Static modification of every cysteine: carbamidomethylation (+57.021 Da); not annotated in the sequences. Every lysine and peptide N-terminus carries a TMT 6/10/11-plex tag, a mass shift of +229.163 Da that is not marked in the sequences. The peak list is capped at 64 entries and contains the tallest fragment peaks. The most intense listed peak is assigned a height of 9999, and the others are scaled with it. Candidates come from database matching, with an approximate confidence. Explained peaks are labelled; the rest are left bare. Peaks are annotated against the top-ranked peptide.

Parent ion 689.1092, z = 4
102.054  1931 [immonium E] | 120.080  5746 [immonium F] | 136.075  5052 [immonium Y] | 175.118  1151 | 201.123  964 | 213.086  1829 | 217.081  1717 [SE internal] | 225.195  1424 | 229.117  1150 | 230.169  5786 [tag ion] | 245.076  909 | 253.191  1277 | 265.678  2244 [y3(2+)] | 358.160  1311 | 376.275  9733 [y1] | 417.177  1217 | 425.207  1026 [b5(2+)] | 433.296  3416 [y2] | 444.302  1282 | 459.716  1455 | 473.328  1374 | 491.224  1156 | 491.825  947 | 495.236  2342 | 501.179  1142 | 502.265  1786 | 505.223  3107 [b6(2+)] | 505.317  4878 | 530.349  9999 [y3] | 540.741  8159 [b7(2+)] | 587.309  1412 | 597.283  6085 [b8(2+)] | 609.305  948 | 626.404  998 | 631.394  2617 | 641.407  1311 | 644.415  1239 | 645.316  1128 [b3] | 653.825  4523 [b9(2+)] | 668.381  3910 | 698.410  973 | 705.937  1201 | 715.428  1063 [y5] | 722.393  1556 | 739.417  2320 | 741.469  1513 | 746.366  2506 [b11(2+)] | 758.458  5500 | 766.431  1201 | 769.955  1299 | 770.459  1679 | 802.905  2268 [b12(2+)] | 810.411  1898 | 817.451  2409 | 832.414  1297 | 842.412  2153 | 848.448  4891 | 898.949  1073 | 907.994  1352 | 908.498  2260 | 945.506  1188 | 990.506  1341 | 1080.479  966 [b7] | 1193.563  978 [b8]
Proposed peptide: YHDFGCALLANLFASEGQPGK, confident, 99%
Molecular formula: C119[13C]8H191N29[15N]2O35S
Monoisotopic mass: 2752.4049 Da
Precursor error: +1.0 ppm
Matched intensity: 50%
Bond coverage: 12 of 20
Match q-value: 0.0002
Protein match: Chromosome 11 open reading frame 54 (CD1H11orf54, A0ABI7XIT2)
Species: Felis catus
Precursor neutral mass: 2752.408 Da
Order not shown by the fragments: Y1-D3, F4-G5, A10-N11, F13-E16, G17-Q18

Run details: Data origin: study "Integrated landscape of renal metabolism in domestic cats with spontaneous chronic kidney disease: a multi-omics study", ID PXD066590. This one is from Felis catus. Sample conditions: material: kidney cortex. Proteolysis was carried out with trypsin. The instrument used was Orbitrap Fusion Lumos.